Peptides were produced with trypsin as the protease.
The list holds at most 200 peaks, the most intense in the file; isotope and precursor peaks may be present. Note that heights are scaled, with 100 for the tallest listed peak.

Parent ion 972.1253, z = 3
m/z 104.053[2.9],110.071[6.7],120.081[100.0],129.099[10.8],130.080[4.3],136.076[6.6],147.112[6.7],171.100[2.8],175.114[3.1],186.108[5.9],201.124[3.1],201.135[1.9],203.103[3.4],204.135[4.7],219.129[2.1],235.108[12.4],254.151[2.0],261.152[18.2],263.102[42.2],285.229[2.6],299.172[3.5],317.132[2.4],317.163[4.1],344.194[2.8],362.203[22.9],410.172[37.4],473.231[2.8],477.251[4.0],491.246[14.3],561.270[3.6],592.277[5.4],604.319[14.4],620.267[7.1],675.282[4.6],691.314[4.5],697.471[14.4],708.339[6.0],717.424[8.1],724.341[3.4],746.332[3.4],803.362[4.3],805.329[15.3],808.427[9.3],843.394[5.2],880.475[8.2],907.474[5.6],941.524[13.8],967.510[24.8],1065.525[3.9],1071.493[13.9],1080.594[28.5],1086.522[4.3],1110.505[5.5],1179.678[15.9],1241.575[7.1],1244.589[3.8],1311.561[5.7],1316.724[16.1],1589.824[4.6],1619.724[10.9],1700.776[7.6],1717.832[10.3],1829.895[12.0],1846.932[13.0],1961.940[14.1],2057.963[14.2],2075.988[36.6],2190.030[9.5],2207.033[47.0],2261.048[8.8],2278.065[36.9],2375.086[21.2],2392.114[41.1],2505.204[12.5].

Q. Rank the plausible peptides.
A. {"FDFLNAMNDEESNAHVISYLLETGGK": "very high, 99%"}

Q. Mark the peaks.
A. immonium M 104.053 | immonium H 110.071 | immonium F 120.081 | immonium Y 136.076 | y1 147.112 | int(IS) 201.124 | y2 204.135 | a2 235.108 | y3 261.152 | b2 263.102 | int(LNA) 299.172 | y4-H2O 344.194 | y4 362.203 | b3 410.172 | y5-H2O 473.231 | y5 491.246 | b5-NH3 620.267 | b6-NH3 691.314 | b6 708.339 | y7 717.424 | y8 880.475 | y9 967.510 | y10 1080.594 | y11 1179.678 | y23-NH3²⁺ 1244.589 | y12 1316.724 | y17-NH3 1829.895 | y17 1846.932 | y18 1961.940 | y19-H2O 2057.963 | y19 2075.988 | y20-NH3 2190.030 | y20 2207.033 | y21-NH3 2261.048 | y21 2278.065 | y22-NH3 2375.086 | y22 2392.114 | y23 2505.204

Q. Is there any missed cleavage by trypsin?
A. No site was missed.

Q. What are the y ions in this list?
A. y1, y2, y3, y4, y5, y7, y8, y9, y10, y11, y12, y17, y18, y19, y20, y21, y22 and y23.

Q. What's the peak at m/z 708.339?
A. That's b6 at m/z 708.339, in other words the first 6 residues (FDFLNA), charge 1+.